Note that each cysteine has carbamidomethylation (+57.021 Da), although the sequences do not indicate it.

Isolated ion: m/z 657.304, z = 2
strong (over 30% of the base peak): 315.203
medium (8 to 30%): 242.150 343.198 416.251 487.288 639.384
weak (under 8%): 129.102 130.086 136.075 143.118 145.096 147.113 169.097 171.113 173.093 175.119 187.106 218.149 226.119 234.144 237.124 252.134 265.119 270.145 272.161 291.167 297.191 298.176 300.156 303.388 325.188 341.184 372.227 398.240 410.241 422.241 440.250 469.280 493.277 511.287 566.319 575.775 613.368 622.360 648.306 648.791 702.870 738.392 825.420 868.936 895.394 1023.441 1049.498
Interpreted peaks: 147.113: y1 +K, 234.144: y2 +S, 291.167: y3 +G, 1049.498: y9, 575.775: y10++ +T, 265.119: b2 +YT, 895.394: b7, 1023.441: b8 +Q, 129.102: y1-H2O, 130.086: y1-NH3, 237.124: a2, 648.306: parent-H2O++, 648.791: parent-NH3++, 136.075: imm. Y
Candidate sequences:
#1 YTTERDEQGSK 90%
Formula: C53H84N16O23
Backbone bonds with an ion: 6 of 10
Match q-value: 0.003
Protein match: Inositol 1,4,5-trisphosphate-gated calcium channel ITPR1 (ITPR1, Q14643)
Position in protein: 2237-2247
Residues whose order the peaks leave open: T3-E7

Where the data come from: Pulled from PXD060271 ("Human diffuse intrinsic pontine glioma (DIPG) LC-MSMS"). Species: Homo sapiens. Cleavage enzyme: trypsin. Acquisition details: instrument Q Exactive HF, fragmentation HCD.